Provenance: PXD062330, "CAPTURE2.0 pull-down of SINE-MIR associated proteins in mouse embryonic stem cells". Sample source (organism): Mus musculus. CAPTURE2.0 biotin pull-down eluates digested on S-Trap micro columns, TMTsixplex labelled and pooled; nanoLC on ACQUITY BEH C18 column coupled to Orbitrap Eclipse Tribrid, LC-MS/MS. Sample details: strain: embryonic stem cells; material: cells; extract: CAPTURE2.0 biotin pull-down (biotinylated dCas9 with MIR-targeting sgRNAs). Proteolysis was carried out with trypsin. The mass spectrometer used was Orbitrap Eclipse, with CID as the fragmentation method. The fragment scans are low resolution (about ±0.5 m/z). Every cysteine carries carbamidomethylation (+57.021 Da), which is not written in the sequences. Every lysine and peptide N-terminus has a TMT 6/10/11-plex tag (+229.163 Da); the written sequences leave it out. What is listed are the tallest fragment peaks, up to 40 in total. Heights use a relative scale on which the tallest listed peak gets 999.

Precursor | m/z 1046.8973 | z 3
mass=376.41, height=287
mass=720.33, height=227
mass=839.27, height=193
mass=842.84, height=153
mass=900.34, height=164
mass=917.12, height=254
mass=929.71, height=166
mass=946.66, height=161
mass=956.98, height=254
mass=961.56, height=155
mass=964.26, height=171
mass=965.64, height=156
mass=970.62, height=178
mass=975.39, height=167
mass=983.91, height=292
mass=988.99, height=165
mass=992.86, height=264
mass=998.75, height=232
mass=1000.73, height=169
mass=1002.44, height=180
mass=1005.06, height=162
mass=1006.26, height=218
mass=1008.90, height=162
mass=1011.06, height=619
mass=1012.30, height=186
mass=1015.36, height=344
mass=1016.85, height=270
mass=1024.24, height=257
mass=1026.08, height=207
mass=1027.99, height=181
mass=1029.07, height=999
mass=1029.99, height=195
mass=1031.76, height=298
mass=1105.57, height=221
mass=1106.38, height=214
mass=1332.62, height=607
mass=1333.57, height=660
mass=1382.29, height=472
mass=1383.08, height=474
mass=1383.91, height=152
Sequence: DLSQMTSITQNDIISTLQSLNMVK, uncertain, 60%
Assignments: 376.41 (y1); 720.33 (y4); 839.27 (b13++); 1105.57 (b8); 1332.62 (b22++); 1382.29 (b23++)